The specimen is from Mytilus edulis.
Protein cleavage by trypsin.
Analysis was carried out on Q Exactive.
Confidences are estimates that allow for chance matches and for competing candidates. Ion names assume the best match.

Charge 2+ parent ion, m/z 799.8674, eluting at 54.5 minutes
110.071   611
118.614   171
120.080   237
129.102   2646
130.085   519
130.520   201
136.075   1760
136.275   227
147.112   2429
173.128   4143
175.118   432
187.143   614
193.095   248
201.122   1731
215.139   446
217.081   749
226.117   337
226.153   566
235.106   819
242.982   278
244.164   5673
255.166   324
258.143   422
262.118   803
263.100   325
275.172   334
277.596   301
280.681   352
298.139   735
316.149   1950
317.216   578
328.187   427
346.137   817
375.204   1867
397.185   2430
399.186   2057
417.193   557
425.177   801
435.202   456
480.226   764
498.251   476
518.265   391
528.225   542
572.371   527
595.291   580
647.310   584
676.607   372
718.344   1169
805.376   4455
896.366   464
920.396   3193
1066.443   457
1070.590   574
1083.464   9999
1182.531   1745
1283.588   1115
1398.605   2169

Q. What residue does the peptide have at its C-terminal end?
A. R, arginine.

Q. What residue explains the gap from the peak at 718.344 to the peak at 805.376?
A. Gap: 87.032 | Match: serine (S) | Residue mass: 87.032

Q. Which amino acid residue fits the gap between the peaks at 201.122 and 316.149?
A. Between the peaks lies a gap of 115.027, matching aspartate (D), for which the residue mass is 115.027.

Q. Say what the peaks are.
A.
mz,ion
175.118,y1
518.265,y4
647.310,y5
718.344,y6
805.376,y7
920.396,y8
1083.464,y9
1182.531,y10
1283.588,y11
1398.605,y12
201.122,b2
316.149,b3
417.193,b4
1066.443,y9-NH3
298.139,b3-H2O
399.186,b4-H2O
498.251,b5-H2O
173.128,a2
217.081,int. DT
136.075,imm Y

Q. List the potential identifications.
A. TVDTVYDSAEQNTR
Reliability: 99%
Runners-up: none close

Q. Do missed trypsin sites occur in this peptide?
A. Zero missed sites.

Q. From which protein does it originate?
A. PRSS12 (MEDL_32854, A0A8S3SRX8), residues 327 to 340.